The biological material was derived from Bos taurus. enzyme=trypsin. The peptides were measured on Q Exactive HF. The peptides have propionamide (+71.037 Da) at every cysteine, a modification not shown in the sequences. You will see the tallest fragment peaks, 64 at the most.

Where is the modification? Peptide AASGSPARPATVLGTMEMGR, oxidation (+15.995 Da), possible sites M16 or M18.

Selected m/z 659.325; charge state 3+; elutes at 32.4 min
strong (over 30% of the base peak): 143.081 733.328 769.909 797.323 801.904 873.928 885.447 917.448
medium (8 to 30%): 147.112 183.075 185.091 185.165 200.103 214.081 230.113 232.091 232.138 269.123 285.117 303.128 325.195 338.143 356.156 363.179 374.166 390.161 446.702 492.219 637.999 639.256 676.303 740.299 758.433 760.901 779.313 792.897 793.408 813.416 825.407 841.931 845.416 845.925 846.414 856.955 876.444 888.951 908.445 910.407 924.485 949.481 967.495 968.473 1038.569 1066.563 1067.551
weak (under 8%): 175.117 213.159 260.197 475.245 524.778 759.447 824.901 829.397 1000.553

Position of the modification: M16. Written out: AASGSPARPATVLGTM[+15.9949]EMGR. For y3 at 363.179 and y4 at 492.219, M16 gives a match and placement on M18 gives none.

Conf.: 98%
Labelled peaks:
175.12,y1
232.14,y2
363.18,y3
492.22,y4
639.26,y5
740.30,y6
797.32,y7
910.41,y8
801.90,y15^2
845.42,y16^2
873.93,y17^2
917.45,y18^2
143.08,b2
230.11,b3
374.17,b5
967.50,b11
1066.56,b12
676.30,y6-CH4SO
733.33,y7-CH4SO
779.31,y7-H2O
390.16,y7-H2O^2
846.41,y8-CH4SO
446.70,y8-H2O^2
769.91,y15-CH4SO^2
792.90,y15-H2O^2
813.42,y16-CH4SO^2
841.93,y17-CH4SO^2
885.45,y18-CH4SO^2
908.45,y18-H2O^2
269.12,b4-H2O
356.16,b5-H2O
949.48,b11-H2O
475.25,b11-H2O^2
524.78,b12-H2O^2
1038.57,a12
185.09,int SP
185.17,int VL-CO
213.16,int VL
214.08,int SGS-H2O
232.09,int SGS
303.13,int ASGS
325.20,int PAR